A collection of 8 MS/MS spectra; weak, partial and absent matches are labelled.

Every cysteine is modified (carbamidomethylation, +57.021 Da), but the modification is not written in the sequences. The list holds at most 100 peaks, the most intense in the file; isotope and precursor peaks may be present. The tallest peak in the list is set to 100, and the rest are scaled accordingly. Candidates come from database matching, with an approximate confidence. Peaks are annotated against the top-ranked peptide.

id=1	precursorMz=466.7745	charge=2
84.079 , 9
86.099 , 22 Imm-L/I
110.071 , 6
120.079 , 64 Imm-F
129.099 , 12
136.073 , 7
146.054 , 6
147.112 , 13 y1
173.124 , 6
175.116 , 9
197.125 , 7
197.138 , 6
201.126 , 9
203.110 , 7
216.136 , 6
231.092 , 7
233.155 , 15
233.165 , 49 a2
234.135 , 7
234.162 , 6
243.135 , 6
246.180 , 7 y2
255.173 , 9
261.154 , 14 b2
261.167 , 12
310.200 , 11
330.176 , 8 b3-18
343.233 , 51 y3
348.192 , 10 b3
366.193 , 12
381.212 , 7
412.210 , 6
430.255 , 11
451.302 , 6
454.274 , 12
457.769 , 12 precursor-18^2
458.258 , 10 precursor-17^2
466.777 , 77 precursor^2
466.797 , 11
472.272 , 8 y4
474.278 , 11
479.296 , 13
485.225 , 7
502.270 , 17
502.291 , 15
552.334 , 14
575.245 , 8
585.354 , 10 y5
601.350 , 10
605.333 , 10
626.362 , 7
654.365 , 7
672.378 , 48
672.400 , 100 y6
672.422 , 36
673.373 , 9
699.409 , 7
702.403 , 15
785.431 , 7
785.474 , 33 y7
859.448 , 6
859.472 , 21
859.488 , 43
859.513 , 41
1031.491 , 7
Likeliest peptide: FLSLEPVK (99%)
Modifications: none; Explained intensity: 45%; Source protein: G1/S-specific cyclin-D1 (CCND1, P24385)

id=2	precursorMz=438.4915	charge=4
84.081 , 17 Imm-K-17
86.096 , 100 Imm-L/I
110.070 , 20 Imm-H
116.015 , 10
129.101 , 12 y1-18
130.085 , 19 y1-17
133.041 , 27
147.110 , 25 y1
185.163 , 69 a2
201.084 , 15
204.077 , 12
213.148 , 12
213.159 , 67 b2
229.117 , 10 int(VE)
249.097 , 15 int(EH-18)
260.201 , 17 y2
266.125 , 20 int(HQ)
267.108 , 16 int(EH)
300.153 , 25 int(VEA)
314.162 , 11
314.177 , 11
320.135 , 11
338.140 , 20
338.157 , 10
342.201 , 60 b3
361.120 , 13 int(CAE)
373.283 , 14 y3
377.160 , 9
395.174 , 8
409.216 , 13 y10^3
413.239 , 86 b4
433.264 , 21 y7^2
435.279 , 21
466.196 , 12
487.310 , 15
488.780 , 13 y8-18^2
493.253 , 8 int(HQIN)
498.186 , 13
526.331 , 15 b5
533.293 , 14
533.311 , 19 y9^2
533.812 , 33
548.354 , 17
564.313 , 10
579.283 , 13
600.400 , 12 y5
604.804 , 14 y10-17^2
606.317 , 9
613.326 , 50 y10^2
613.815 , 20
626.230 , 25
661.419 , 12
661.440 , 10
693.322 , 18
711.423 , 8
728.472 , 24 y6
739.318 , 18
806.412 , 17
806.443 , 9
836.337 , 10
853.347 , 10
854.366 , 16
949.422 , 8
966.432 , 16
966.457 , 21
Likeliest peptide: LVEALCAEHQINLIK (99%)
Modifications: only the fixed ones; Explained intensity: 60%; Source protein: Small ribosomal subunit protein eS12 (RPS12, P25398)

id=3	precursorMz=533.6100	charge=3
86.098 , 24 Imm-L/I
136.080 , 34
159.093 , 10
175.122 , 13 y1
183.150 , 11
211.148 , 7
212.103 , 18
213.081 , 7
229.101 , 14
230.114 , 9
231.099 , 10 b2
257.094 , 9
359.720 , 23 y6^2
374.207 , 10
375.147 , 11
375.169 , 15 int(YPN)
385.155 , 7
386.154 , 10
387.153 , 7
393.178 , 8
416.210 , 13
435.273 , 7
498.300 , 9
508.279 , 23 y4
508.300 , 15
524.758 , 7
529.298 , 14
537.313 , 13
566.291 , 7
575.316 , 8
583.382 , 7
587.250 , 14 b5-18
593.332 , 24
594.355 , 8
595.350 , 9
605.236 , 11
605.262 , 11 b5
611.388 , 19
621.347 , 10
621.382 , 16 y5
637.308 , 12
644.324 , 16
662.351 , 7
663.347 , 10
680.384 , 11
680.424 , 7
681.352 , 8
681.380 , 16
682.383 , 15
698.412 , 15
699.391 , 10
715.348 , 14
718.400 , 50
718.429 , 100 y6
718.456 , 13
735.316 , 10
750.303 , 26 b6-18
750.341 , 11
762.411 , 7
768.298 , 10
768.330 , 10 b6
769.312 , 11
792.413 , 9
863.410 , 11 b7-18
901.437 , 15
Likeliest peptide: ETYPNYLPLYVAR (99%)
Modifications: none; Explained intensity: 32%; Source protein: Tripeptidyl-peptidase 2 (TPP2, P29144)

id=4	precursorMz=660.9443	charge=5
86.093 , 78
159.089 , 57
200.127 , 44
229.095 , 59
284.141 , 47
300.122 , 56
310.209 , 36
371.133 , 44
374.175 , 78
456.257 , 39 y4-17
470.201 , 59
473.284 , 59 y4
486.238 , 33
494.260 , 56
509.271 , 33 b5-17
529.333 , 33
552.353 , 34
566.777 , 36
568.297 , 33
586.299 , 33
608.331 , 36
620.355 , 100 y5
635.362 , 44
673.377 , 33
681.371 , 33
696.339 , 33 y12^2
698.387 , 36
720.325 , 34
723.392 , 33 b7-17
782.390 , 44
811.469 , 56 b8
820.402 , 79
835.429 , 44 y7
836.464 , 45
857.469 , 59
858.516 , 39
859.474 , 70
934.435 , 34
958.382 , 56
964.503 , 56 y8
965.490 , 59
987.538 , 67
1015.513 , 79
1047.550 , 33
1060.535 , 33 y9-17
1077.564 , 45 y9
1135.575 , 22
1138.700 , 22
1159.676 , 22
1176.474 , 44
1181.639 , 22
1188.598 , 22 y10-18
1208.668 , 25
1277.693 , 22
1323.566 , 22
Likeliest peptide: LINNAITALLSQEGDVVASNAELESQFQAVR (60%); else another sequence or form (40%)

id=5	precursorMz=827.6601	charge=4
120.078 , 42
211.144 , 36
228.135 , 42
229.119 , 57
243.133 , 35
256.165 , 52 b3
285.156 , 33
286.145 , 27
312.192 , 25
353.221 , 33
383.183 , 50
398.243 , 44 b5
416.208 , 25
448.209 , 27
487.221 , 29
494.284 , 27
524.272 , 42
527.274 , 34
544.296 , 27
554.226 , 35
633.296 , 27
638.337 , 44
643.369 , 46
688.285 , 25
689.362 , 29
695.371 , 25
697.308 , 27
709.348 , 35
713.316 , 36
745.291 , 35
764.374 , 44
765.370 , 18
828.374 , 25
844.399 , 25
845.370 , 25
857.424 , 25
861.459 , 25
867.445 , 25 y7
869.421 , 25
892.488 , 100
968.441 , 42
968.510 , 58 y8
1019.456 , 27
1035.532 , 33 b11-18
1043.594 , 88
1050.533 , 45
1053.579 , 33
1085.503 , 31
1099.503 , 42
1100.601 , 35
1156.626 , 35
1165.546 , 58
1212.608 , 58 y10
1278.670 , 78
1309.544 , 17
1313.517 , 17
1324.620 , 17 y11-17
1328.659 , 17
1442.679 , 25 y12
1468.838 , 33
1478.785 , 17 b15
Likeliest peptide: AALAALCPGDLIQAINGESTELMTHLEAQNR (60%); else another sequence or form (40%)

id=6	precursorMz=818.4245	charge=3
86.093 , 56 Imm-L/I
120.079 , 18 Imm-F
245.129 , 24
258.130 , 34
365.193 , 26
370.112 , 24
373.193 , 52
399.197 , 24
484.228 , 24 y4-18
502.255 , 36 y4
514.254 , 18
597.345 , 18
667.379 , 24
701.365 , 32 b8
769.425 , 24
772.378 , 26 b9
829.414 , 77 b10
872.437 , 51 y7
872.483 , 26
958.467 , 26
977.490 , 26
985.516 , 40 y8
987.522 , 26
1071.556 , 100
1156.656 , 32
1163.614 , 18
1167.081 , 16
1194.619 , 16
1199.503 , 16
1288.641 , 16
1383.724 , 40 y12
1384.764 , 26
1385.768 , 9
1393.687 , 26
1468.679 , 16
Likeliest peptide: APALGGSFAGLQPMGLLWALEPEK (90%)
Modifications: none; Explained intensity: 38%; Source protein: Acyl-coenzyme A thioesterase 6 (ACOT6, Q3I5F7)

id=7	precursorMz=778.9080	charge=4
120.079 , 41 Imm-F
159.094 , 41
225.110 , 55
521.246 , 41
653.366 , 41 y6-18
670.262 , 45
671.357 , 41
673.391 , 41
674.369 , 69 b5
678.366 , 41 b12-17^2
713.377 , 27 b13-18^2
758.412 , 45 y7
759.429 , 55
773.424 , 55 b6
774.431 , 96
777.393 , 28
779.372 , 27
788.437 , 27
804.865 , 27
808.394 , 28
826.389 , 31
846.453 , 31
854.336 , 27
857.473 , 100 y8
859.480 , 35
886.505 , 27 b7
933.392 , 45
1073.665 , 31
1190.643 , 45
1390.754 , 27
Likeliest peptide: FRQIEVLTTVANAFSSLYSQVSGTPLQR (60%); else another sequence or form (40%)

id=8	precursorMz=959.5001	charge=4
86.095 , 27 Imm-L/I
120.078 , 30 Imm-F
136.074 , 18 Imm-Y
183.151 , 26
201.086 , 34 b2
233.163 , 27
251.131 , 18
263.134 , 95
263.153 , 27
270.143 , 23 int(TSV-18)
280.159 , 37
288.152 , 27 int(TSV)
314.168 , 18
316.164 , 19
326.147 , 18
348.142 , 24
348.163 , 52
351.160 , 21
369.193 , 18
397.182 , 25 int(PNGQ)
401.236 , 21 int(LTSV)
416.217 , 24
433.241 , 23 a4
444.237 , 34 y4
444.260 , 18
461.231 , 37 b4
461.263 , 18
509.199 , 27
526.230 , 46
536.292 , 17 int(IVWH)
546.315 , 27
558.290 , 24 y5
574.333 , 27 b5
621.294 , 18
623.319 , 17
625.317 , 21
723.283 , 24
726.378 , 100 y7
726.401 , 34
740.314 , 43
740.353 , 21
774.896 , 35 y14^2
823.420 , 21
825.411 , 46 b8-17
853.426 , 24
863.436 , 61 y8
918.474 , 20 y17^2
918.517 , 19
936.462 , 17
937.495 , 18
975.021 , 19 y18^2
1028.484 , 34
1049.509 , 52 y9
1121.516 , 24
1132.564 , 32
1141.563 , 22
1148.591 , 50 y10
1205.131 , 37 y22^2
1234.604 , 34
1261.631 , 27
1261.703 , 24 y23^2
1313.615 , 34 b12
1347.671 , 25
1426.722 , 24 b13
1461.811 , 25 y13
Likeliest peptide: AEFILPNGQEVDLPISYLTSVSSLIVWHPANPAEK (90%)
Modifications: none; Explained intensity: 46%; Source protein: Microtubule-associated protein 1B (MAP1B, P46821)

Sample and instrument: The sample originates from Homo sapiens. The digesting enzyme was trypsin. The instrument in this experiment was TripleTOF 5600.